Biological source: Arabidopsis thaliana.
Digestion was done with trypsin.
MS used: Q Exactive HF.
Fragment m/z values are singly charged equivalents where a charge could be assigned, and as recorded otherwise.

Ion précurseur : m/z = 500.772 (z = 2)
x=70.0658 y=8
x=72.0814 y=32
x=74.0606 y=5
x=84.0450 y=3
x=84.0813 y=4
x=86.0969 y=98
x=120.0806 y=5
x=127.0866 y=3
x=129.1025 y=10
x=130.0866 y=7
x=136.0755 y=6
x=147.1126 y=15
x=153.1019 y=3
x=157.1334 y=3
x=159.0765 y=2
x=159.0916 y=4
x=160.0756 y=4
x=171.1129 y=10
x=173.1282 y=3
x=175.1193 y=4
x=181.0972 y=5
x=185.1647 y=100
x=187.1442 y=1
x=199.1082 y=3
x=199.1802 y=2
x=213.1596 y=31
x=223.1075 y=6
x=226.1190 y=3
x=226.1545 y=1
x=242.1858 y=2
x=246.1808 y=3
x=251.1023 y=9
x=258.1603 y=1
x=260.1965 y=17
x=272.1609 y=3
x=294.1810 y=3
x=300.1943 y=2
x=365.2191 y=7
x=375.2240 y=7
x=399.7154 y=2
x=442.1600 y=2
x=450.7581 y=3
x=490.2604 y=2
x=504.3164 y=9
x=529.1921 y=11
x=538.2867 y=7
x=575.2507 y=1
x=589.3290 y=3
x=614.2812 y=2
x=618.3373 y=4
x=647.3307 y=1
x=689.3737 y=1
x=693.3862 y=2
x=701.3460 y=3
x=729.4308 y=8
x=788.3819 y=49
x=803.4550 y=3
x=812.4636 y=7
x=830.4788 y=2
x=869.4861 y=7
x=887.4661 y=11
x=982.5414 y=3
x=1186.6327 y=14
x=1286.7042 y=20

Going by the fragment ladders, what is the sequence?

In neutral form, the 2+ precursor at m/z 500.772 has a mass of 999.529 Da.

The y series goes from the C-terminus, and its starting value is water plus a proton (19.018):
y1 147.1126: +128.0948 = K
y2 260.1965: +113.0839 = L/I
y3 375.2240: +115.0275 = D
y4 538.2867: +163.0627 = Y
y5 701.3460: +163.0593 = Y
y6 788.3819: +87.0359 = S
Delta (MH+ - last y): 212.15 = a mass that would fit L/I + V

b-ion series, N-terminus onward, starting at 1.007 (a proton):
b2 213.1596: +212.1523 = a mass that would fit L/I + V
b3 300.1943: +87.0347 = S

These singly charged ions give only part of the sequence: <gap 212.1523>SYYDLK. Read L as L or I.

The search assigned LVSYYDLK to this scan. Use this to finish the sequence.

Gap 212.1523 -> LV (212.152)
Its calculated mass is 999.528 Da, and the precursor gives 999.529.

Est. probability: 99%
Identified fragments:
| m/z | ion |
|---|---|
| 72.08 | V immonium |
| 84.08 | K-NH3 immonium |
| 86.10 | L/I immonium |
| 129.10 | y_1-H2O |
| 130.09 | y_1-NH3 |
| 136.08 | Y immonium |
| 147.11 | y_1 |
| 185.16 | a_2 |
| 213.16 | b_2 |
| 223.11 | internal SY-CO |
| 242.19 | y_2-H2O |
| 251.10 | internal SY |
| 260.20 | y_2 |
| 300.19 | b_3 |
| 375.22 | y_3 |
| 442.16 | internal YYD |
| 529.19 | internal SYYD |
| 538.29 | y_4 |
| 701.35 | y_5 |
| 788.38 | y_6 |